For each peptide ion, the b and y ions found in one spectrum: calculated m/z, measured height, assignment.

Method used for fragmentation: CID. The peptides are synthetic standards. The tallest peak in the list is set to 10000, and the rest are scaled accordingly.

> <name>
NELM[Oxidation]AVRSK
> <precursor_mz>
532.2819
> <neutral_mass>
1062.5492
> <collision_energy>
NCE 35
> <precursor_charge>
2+
Mz: 234.145 | intensity: 1000 | ion: y2+
Mz: 244.093 | intensity: 3999 | ion: b2+
Mz: 357.177 | intensity: 3999 | ion: b3+
Mz: 390.246 | intensity: 4500 | ion: y3+
Mz: 410.739 | intensity: 8501 | ion: y7++
Mz: 459.229 | intensity: 500 | ion: b8++
Mz: 475.260 | intensity: 2000 | ion: y8++
Mz: 489.314 | intensity: 2500 | ion: y4+
Mz: 504.212 | intensity: 10000 | ion: b4+
Mz: 560.352 | intensity: 5498 | ion: y5+
Mz: 575.249 | intensity: 1000 | ion: b5+
Mz: 674.318 | intensity: 1000 | ion: b6+
Mz: 707.387 | intensity: 7002 | ion: y6+
Mz: 820.471 | intensity: 6499 | ion: y7+
Mz: 830.419 | intensity: 2000 | ion: b7+
Mz: 917.451 | intensity: 1000 | ion: b8+

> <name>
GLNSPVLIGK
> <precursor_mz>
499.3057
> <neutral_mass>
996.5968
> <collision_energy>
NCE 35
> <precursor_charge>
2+
Mz: 171.113 | intensity: 2100 | ion: b2+
Mz: 204.134 | intensity: 7998 | ion: y2+
Mz: 285.156 | intensity: 1200 | ion: b3+
Mz: 313.715 | intensity: 200 | ion: y6++
Mz: 317.218 | intensity: 2100 | ion: y3+
Mz: 357.231 | intensity: 100 | ion: y7++
Mz: 372.188 | intensity: 3501 | ion: b4+
Mz: 414.253 | intensity: 4700 | ion: y8++
Mz: 430.302 | intensity: 1400 | ion: y4+
Mz: 470.795 | intensity: 200 | ion: y9++
Mz: 529.371 | intensity: 200 | ion: y5+
Mz: 568.309 | intensity: 600 | ion: b6+
Mz: 626.424 | intensity: 8799 | ion: y6+
Mz: 681.393 | intensity: 1200 | ion: b7+
Mz: 713.456 | intensity: 5200 | ion: y7+
Mz: 794.477 | intensity: 10000 | ion: b8+
Mz: 827.499 | intensity: 9302 | ion: y8+
Mz: 851.499 | intensity: 400 | ion: b9+

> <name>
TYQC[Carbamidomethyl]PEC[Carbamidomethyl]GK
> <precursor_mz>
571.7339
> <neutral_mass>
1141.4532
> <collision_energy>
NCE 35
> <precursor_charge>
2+
Mz: 204.134 | intensity: 300 | ion: y2+
Mz: 265.118 | intensity: 2200 | ion: b2+
Mz: 295.634 | intensity: 500 | ion: y5++
Mz: 364.165 | intensity: 1200 | ion: y3+
Mz: 375.649 | intensity: 100 | ion: y6++
Mz: 393.177 | intensity: 1400 | ion: b3+
Mz: 439.678 | intensity: 10000 | ion: y7++
Mz: 493.208 | intensity: 300 | ion: y4+
Mz: 521.210 | intensity: 900 | ion: y8++
Mz: 553.208 | intensity: 3401 | ion: b4+
Mz: 590.260 | intensity: 7402 | ion: y5+
Mz: 750.291 | intensity: 8799 | ion: y6+
Mz: 779.303 | intensity: 500 | ion: b6+
Mz: 878.349 | intensity: 7700 | ion: y7+
Mz: 939.333 | intensity: 600 | ion: b7+
Mz: 996.355 | intensity: 300 | ion: b8+

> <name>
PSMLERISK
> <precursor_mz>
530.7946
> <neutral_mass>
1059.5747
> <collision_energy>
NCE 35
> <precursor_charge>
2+
Mz: 185.092 | intensity: 3181 | ion: b2+
Mz: 234.145 | intensity: 2386 | ion: y2+
Mz: 316.133 | intensity: 2842 | ion: b3+
Mz: 347.229 | intensity: 1023 | ion: y3+
Mz: 357.684 | intensity: 1023 | ion: b6++
Mz: 373.232 | intensity: 341 | ion: y6++
Mz: 414.226 | intensity: 909 | ion: b7++
Mz: 429.217 | intensity: 1818 | ion: b4+
Mz: 438.752 | intensity: 4885 | ion: y7++
Mz: 457.742 | intensity: 2159 | ion: b8++
Mz: 482.268 | intensity: 5454 | ion: y8++
Mz: 503.330 | intensity: 7158 | ion: y4+
Mz: 558.259 | intensity: 2159 | ion: b5+
Mz: 632.373 | intensity: 8184 | ion: y5+
Mz: 714.360 | intensity: 2386 | ion: b6+
Mz: 745.457 | intensity: 10000 | ion: y6+
Mz: 827.444 | intensity: 6021 | ion: b7+
Mz: 876.497 | intensity: 9771 | ion: y7+
Mz: 914.476 | intensity: 5566 | ion: b8+
Mz: 963.529 | intensity: 6138 | ion: y8+

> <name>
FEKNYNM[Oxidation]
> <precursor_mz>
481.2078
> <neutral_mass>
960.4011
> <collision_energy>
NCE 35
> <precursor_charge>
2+
Mz: 166.053 | intensity: 1700 | ion: y1+
Mz: 277.118 | intensity: 4600 | ion: b2+
Mz: 280.096 | intensity: 1200 | ion: y2+
Mz: 341.663 | intensity: 100 | ion: b5++
Mz: 398.685 | intensity: 800 | ion: b6++
Mz: 405.213 | intensity: 300 | ion: b3+
Mz: 407.674 | intensity: 300 | ion: y6++
Mz: 443.159 | intensity: 400 | ion: y3+
Mz: 519.256 | intensity: 500 | ion: b4+
Mz: 557.202 | intensity: 500 | ion: y4+
Mz: 682.320 | intensity: 1300 | ion: b5+
Mz: 685.297 | intensity: 10000 | ion: y5+
Mz: 796.362 | intensity: 2900 | ion: b6+
Mz: 814.340 | intensity: 1000 | ion: y6+

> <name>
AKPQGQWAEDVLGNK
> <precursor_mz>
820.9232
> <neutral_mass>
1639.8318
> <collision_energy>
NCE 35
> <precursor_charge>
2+
Mz: 318.177 | intensity: 200 | ion: y3+
Mz: 431.261 | intensity: 200 | ion: y4+
Mz: 530.330 | intensity: 500 | ion: y5+
Mz: 645.357 | intensity: 300 | ion: y6+
Mz: 721.357 | intensity: 10000 | ion: y13++
Mz: 774.399 | intensity: 300 | ion: y7+
Mz: 785.405 | intensity: 200 | ion: y14++
Mz: 796.410 | intensity: 100 | ion: b7+
Mz: 845.436 | intensity: 500 | ion: y8+
Mz: 996.490 | intensity: 200 | ion: b9+
Mz: 1031.516 | intensity: 700 | ion: y9+
Mz: 1111.517 | intensity: 500 | ion: b10+
Mz: 1159.574 | intensity: 100 | ion: y10+
Mz: 1210.585 | intensity: 300 | ion: b11+
Mz: 1216.596 | intensity: 1100 | ion: y11+
Mz: 1323.669 | intensity: 400 | ion: b12+
Mz: 1441.707 | intensity: 800 | ion: y13+

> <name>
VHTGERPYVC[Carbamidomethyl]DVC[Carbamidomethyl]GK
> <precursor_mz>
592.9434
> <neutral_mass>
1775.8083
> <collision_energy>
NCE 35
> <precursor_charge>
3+
Mz: 204.134 | intensity: 100 | ion: y2+
Mz: 237.135 | intensity: 3899 | ion: b2+
Mz: 338.182 | intensity: 400 | ion: b3+
Mz: 364.165 | intensity: 300 | ion: y3+
Mz: 369.649 | intensity: 200 | ion: y6++
Mz: 463.233 | intensity: 1899 | ion: y4+
Mz: 520.270 | intensity: 200 | ion: b9++
Mz: 524.246 | intensity: 100 | ion: b5+
Mz: 549.241 | intensity: 300 | ion: y9++
Mz: 578.260 | intensity: 400 | ion: y5+
Mz: 627.292 | intensity: 200 | ion: y10++
Mz: 657.798 | intensity: 900 | ion: b11++
Mz: 691.813 | intensity: 100 | ion: y11++
Mz: 707.333 | intensity: 100 | ion: b12++
Mz: 720.324 | intensity: 6001 | ion: y12++
Mz: 738.291 | intensity: 300 | ion: y6+
Mz: 770.848 | intensity: 10000 | ion: y13++
Mz: 787.348 | intensity: 500 | ion: b13++
Mz: 815.859 | intensity: 800 | ion: b14++
Mz: 839.377 | intensity: 200 | ion: y14++
Mz: 940.464 | intensity: 200 | ion: b8+
Mz: 1097.475 | intensity: 200 | ion: y9+

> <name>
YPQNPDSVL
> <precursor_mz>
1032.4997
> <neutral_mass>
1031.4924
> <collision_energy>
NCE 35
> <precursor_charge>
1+
Mz: 389.182 | intensity: 400 | ion: b3+
Mz: 503.225 | intensity: 4099 | ion: b4+
Mz: 530.282 | intensity: 2300 | ion: y5+
Mz: 600.278 | intensity: 200 | ion: b5+
Mz: 644.325 | intensity: 1500 | ion: y6+
Mz: 715.305 | intensity: 4099 | ion: b6+
Mz: 772.384 | intensity: 700 | ion: y7+
Mz: 802.337 | intensity: 1899 | ion: b7+
Mz: 869.436 | intensity: 1801 | ion: y8+
Mz: 901.405 | intensity: 10000 | ion: b8+

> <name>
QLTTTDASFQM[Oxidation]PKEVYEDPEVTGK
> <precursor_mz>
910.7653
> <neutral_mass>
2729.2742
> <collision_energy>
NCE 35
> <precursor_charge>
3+
Mz: 305.182 | intensity: 303 | ion: y3+
Mz: 343.198 | intensity: 101 | ion: b3+
Mz: 373.190 | intensity: 303 | ion: y7++
Mz: 404.250 | intensity: 404 | ion: y4+
Mz: 437.711 | intensity: 202 | ion: y8++
Mz: 519.243 | intensity: 101 | ion: y9++
Mz: 533.293 | intensity: 202 | ion: y5+
Mz: 545.293 | intensity: 101 | ion: b5+
Mz: 568.777 | intensity: 303 | ion: y10++
Mz: 630.346 | intensity: 6665 | ion: y6+
Mz: 633.298 | intensity: 303 | ion: y11++
Mz: 660.320 | intensity: 303 | ion: b6+
Mz: 697.346 | intensity: 404 | ion: y12++
Mz: 731.357 | intensity: 404 | ion: b7+
Mz: 733.353 | intensity: 505 | ion: b13++
Mz: 745.373 | intensity: 3838 | ion: y7+
Mz: 797.875 | intensity: 505 | ion: b14++
Mz: 818.389 | intensity: 1212 | ion: b8+
Mz: 819.390 | intensity: 4141 | ion: y14++
Mz: 847.409 | intensity: 1212 | ion: b15++
Mz: 874.415 | intensity: 2524 | ion: y8+
Mz: 883.419 | intensity: 9800 | ion: y15++
Mz: 928.940 | intensity: 101 | ion: b16++
Mz: 956.953 | intensity: 4443 | ion: y16++
Mz: 965.457 | intensity: 202 | ion: b9+
Mz: 993.462 | intensity: 202 | ion: b17++
Mz: 1000.469 | intensity: 7173 | ion: y17++
Mz: 1035.988 | intensity: 7173 | ion: y18++
Mz: 1037.479 | intensity: 3635 | ion: y9+
Mz: 1050.975 | intensity: 1111 | ion: b18++
Mz: 1093.516 | intensity: 8081 | ion: b10+
Mz: 1099.502 | intensity: 101 | ion: b19++
Mz: 1136.547 | intensity: 2020 | ion: y10+
Mz: 1144.025 | intensity: 6465 | ion: y20++
Mz: 1164.023 | intensity: 101 | ion: b20++
Mz: 1194.549 | intensity: 4243 | ion: y21++
Mz: 1213.557 | intensity: 606 | ion: b21++
Mz: 1240.551 | intensity: 505 | ion: b11+
Mz: 1245.073 | intensity: 10000 | ion: y22++
Mz: 1265.590 | intensity: 505 | ion: y11+
Mz: 1292.592 | intensity: 404 | ion: b23++
Mz: 1301.615 | intensity: 404 | ion: y23++
Mz: 1490.737 | intensity: 202 | ion: y13+

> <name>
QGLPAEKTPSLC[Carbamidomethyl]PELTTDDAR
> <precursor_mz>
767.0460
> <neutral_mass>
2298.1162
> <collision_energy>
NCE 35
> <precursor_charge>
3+
Mz: 246.156 | intensity: 300 | ion: y2+
Mz: 299.171 | intensity: 1000 | ion: b3+
Mz: 361.183 | intensity: 200 | ion: y3+
Mz: 460.720 | intensity: 100 | ion: y8++
Mz: 476.210 | intensity: 200 | ion: y4+
Mz: 509.246 | intensity: 1500 | ion: y9++
Mz: 561.811 | intensity: 300 | ion: b11++
Mz: 577.258 | intensity: 300 | ion: y5+
Mz: 589.261 | intensity: 1000 | ion: y10++
Mz: 596.304 | intensity: 300 | ion: b6+
Mz: 641.827 | intensity: 500 | ion: b12++
Mz: 645.803 | intensity: 200 | ion: y11++
Mz: 678.305 | intensity: 1000 | ion: y6+
Mz: 689.319 | intensity: 100 | ion: y12++
Mz: 690.353 | intensity: 200 | ion: b13++
Mz: 724.399 | intensity: 200 | ion: b7+
Mz: 737.846 | intensity: 700 | ion: y13++
Mz: 754.874 | intensity: 1801 | ion: b14++
Mz: 788.370 | intensity: 200 | ion: y14++
Mz: 791.389 | intensity: 500 | ion: y7+
Mz: 811.416 | intensity: 400 | ion: b15++
Mz: 825.446 | intensity: 300 | ion: b8+
Mz: 852.417 | intensity: 300 | ion: y15++
Mz: 861.940 | intensity: 200 | ion: b16++
Mz: 912.464 | intensity: 200 | ion: b17++
Mz: 916.938 | intensity: 500 | ion: y16++
Mz: 920.432 | intensity: 300 | ion: y8+
Mz: 952.457 | intensity: 200 | ion: y17++
Mz: 969.977 | intensity: 200 | ion: b18++
Mz: 1000.983 | intensity: 10000 | ion: y18++
Mz: 1009.531 | intensity: 200 | ion: b10+
Mz: 1017.485 | intensity: 2900 | ion: y9+
Mz: 1027.491 | intensity: 700 | ion: b19++
Mz: 1057.525 | intensity: 300 | ion: y19++
Mz: 1063.010 | intensity: 100 | ion: b20++
Mz: 1086.036 | intensity: 300 | ion: y20++
Mz: 1122.615 | intensity: 200 | ion: b11+
Mz: 1177.515 | intensity: 400 | ion: y10+
Mz: 1282.646 | intensity: 300 | ion: b12+
Mz: 1290.599 | intensity: 100 | ion: y11+

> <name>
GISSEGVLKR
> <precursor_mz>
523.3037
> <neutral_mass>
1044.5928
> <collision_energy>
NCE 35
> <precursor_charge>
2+
Mz: 171.113 | intensity: 700 | ion: b2+
Mz: 175.119 | intensity: 1100 | ion: y1+
Mz: 258.145 | intensity: 600 | ion: b3+
Mz: 286.698 | intensity: 500 | ion: y5++
Mz: 303.214 | intensity: 1700 | ion: y2+
Mz: 351.219 | intensity: 400 | ion: y6++
Mz: 394.735 | intensity: 1700 | ion: y7++
Mz: 416.298 | intensity: 2300 | ion: y3+
Mz: 438.251 | intensity: 10000 | ion: y8++
Mz: 474.219 | intensity: 400 | ion: b5+
Mz: 494.793 | intensity: 700 | ion: y9++
Mz: 515.366 | intensity: 800 | ion: y4+
Mz: 572.388 | intensity: 5801 | ion: y5+
Mz: 630.309 | intensity: 400 | ion: b7+
Mz: 701.430 | intensity: 2100 | ion: y6+
Mz: 743.393 | intensity: 900 | ion: b8+
Mz: 788.462 | intensity: 2100 | ion: y7+
Mz: 871.488 | intensity: 200 | ion: b9+
Mz: 875.495 | intensity: 5200 | ion: y8+

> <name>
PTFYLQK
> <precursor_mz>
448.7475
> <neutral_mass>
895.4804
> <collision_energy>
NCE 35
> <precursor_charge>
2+
Mz: 147.113 | intensity: 700 | ion: y1+
Mz: 199.108 | intensity: 2400 | ion: b2+
Mz: 275.171 | intensity: 300 | ion: y2+
Mz: 276.163 | intensity: 100 | ion: y4++
Mz: 346.176 | intensity: 400 | ion: b3+
Mz: 349.697 | intensity: 100 | ion: y5++
Mz: 388.255 | intensity: 800 | ion: y3+
Mz: 400.221 | intensity: 200 | ion: y6++
Mz: 509.239 | intensity: 700 | ion: b4+
Mz: 551.319 | intensity: 2400 | ion: y4+
Mz: 622.324 | intensity: 700 | ion: b5+
Mz: 698.387 | intensity: 10000 | ion: y5+
Mz: 750.382 | intensity: 900 | ion: b6+
Mz: 799.435 | intensity: 4099 | ion: y6+

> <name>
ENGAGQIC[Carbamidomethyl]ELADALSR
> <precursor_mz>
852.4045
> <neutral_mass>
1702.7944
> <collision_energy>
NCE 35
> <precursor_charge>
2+
Mz: 262.151 | intensity: 900 | ion: y2+
Mz: 375.235 | intensity: 1200 | ion: y3+
Mz: 429.173 | intensity: 100 | ion: b5+
Mz: 446.272 | intensity: 2300 | ion: y4+
Mz: 517.750 | intensity: 200 | ion: y9++
Mz: 557.231 | intensity: 300 | ion: b6+
Mz: 561.299 | intensity: 3601 | ion: y5+
Mz: 574.292 | intensity: 200 | ion: y10++
Mz: 632.336 | intensity: 4299 | ion: y6+
Mz: 638.322 | intensity: 200 | ion: y11++
Mz: 666.832 | intensity: 500 | ion: y12++
Mz: 670.315 | intensity: 1000 | ion: b7+
Mz: 702.351 | intensity: 300 | ion: y13++
Mz: 730.862 | intensity: 3000 | ion: y14++
Mz: 745.420 | intensity: 2500 | ion: y7+
Mz: 787.883 | intensity: 900 | ion: y15++
Mz: 830.346 | intensity: 2300 | ion: b8+
Mz: 874.463 | intensity: 2100 | ion: y8+
Mz: 959.389 | intensity: 400 | ion: b9+
Mz: 1034.494 | intensity: 10000 | ion: y9+
Mz: 1072.473 | intensity: 700 | ion: b10+
Mz: 1143.510 | intensity: 900 | ion: b11+
Mz: 1147.578 | intensity: 6001 | ion: y10+
Mz: 1258.537 | intensity: 900 | ion: b12+
Mz: 1275.636 | intensity: 600 | ion: y11+
Mz: 1329.574 | intensity: 300 | ion: b13+
Mz: 1332.658 | intensity: 2600 | ion: y12+
Mz: 1403.695 | intensity: 300 | ion: y13+
Mz: 1442.658 | intensity: 600 | ion: b14+
Mz: 1460.716 | intensity: 400 | ion: y14+
Mz: 1529.690 | intensity: 300 | ion: b15+

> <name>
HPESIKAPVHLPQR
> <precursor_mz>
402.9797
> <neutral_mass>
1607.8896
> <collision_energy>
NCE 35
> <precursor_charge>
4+
Mz: 175.119 | intensity: 1700 | ion: y1+
Mz: 200.619 | intensity: 900 | ion: y3++
Mz: 226.100 | intensity: 400 | ion: b4++
Mz: 235.119 | intensity: 600 | ion: b2+
Mz: 257.161 | intensity: 900 | ion: y4++
Mz: 282.642 | intensity: 200 | ion: b5++
Mz: 303.178 | intensity: 300 | ion: y2+
Mz: 306.515 | intensity: 400 | ion: y8+++
Mz: 325.690 | intensity: 700 | ion: y5++
Mz: 349.214 | intensity: 300 | ion: y9+++
Mz: 364.162 | intensity: 300 | ion: b3+
Mz: 366.201 | intensity: 9199 | ion: b10+++
Mz: 375.224 | intensity: 100 | ion: y6++
Mz: 382.208 | intensity: 1300 | ion: b7++
Mz: 415.919 | intensity: 500 | ion: y11+++
Mz: 423.751 | intensity: 800 | ion: y7++
Mz: 451.194 | intensity: 200 | ion: b4+
Mz: 459.269 | intensity: 1700 | ion: y8++
Mz: 478.933 | intensity: 200 | ion: b13+++
Mz: 480.269 | intensity: 4900 | ion: b9++
Mz: 491.284 | intensity: 10000 | ion: y13+++
Mz: 513.314 | intensity: 1500 | ion: y4+
Mz: 523.317 | intensity: 400 | ion: y9++
Mz: 548.799 | intensity: 3501 | ion: b10++
Mz: 564.278 | intensity: 400 | ion: b5+
Mz: 605.341 | intensity: 500 | ion: b11++
Mz: 623.375 | intensity: 500 | ion: y11++
Mz: 650.373 | intensity: 100 | ion: y5+
Mz: 687.896 | intensity: 200 | ion: y12++
Mz: 692.373 | intensity: 100 | ion: b6+